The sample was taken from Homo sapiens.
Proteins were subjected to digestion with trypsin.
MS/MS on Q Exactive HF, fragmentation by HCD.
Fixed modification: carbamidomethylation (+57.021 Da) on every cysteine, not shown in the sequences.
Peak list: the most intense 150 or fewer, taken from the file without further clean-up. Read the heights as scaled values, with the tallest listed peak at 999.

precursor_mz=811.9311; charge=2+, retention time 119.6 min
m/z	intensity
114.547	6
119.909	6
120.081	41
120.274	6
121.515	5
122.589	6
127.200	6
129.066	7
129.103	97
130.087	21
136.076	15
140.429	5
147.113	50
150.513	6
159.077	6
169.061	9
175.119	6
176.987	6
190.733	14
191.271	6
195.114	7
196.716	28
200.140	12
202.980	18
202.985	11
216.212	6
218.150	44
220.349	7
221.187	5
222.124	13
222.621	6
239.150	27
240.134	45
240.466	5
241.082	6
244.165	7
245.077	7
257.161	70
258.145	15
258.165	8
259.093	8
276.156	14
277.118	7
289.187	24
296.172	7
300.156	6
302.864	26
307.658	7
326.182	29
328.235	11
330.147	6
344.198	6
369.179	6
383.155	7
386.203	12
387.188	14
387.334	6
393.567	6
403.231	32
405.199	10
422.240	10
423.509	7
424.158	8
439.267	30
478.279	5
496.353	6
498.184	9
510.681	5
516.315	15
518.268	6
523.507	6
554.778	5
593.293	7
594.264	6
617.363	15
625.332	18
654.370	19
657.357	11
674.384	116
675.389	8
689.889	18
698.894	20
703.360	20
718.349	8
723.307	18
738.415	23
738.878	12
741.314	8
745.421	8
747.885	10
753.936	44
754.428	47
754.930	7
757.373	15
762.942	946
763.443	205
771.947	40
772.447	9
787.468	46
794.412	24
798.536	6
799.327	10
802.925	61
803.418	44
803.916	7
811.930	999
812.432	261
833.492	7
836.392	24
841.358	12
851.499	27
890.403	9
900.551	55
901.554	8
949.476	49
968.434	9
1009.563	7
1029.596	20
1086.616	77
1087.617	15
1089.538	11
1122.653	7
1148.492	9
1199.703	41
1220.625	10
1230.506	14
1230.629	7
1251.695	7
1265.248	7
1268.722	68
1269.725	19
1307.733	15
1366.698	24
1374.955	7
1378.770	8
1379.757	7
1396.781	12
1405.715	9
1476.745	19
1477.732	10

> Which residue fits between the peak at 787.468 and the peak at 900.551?
The spacing of 113.083 matches leucine or isoleucine (L/I), whose residue mass is 113.084.

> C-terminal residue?
Residue: lysine (K).

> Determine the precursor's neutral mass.
The m/z less the proton mass (1.00728), all multiplied by 2, is 1621.848 Da.

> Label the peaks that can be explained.
y1-H2O+ (129.10) | y1-NH3+ (130.09) | y1+ (147.11) | int. GT (159.08) | y2-H2O+ (200.14) | y2+ (218.15) | b2-H2O+ (239.15) | b2-NH3+ (240.13) | b2+ (257.16) | b2+ M+1 (258.17) | y3+ (289.19) | int. LGE (300.16) | b3-H3PO4+ (326.18) | y4-NH3+ (386.20) | y4+ (403.23) | b3+ (424.16) | b4-H3PO4+ (439.27) | y5+ (516.32) | b5+ (594.26) | y6+ (617.36) | b6-H3PO4+ (625.33) | b13-H3PO4++ (654.37) | y7-NH3+ (657.36) | y7+ (674.38) | y7+ M+1 (675.39) | b14-H3PO4++ (689.89) | y14-H3PO4++ (698.89) | b13++ (703.36) | b6+ (723.31) | b7-H3PO4+ (738.42) | b14++ (738.88) | y14++ (747.89) | precursor-H3PO4++ (762.94) | precursor-H3PO4++ M+1 (763.44) | y8+ (787.47) | precursor-H2O++ (802.93) | precursor++ (811.93) | precursor++ M+1 (812.43) | b7+ (836.39) | b8-H3PO4+ (851.50) | y9+ (900.55) | y9+ M+1 (901.55) | b8+ (949.48) | b10-H3PO4+ (1009.56) | y10+ (1029.60) | y11+ (1086.62) | y11+ M+1 (1087.62) | b10-H2O+ (1089.54) | b11-H3PO4+ (1122.65) | y12+ (1199.70) | b11+ (1220.63) | y13-H3PO4+ (1268.72) | y13-H3PO4+ M+1 (1269.73) | b13-H3PO4+ (1307.73) | y13+ (1366.70) | b14-H3PO4+ (1378.77) | y14-H3PO4+ (1396.78) | b13+ (1405.72) | b14+ (1476.75)

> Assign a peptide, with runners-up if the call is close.
KQS[Phospho]LGELIGTLNAAK - 99%

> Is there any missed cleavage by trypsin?
Missed cleavage count: 1; located after K1.

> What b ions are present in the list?
b2, b3, b5, b6, b7, b8, b11, b13 and b14.